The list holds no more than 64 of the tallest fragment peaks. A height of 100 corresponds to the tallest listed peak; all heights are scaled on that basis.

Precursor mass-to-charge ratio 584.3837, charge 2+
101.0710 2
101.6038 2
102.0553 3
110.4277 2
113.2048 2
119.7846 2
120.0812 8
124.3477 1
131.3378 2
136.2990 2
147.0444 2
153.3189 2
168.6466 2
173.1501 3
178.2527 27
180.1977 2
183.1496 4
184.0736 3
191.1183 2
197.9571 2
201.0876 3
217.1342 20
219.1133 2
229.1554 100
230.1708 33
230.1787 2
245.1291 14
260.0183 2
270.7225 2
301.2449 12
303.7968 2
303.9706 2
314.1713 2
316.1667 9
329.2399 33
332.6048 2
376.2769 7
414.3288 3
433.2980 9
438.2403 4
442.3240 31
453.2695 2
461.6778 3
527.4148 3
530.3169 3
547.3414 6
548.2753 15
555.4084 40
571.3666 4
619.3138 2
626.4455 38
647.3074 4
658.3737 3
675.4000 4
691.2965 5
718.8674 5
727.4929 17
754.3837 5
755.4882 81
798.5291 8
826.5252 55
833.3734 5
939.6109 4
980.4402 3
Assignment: [TMT6plex]-VLLAEALPL [99%]
Mass error: +4.4 ppm
Bonds covered: 7 of 8
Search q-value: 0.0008
Source protein: Radical SAM domain protein (Dhaf_4172, B8FTT8)
Protein positions: 14-22
Protein's organism: Desulfitobacterium hafniense
Cleavage: one end was not made by the enzyme
Peak annotations:
102.0553 → imm(E)
201.0876 → AE internal
229.1554 → y2
230.1708 → tag ion
301.2449 → a1
314.1713 → LAE internal
329.2399 → b1
414.3288 → a2
442.3240 → b2
527.4148 → a3
555.4084 → b3
626.4455 → b4
727.4929 → a5
755.4882 → b5
798.5291 → a6
826.5252 → b6
939.6109 → b7

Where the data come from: Source organism: Desulfitobacterium hafniense DCB-2. The sample: strain: DCB-2; material: cells; extract: OFF-Gel peptide fraction; fraction: 01. Digestion enzyme: trypsin. The peptide ions were fragmented by HCD; the mass spectrometer was Orbitrap Fusion Lumos.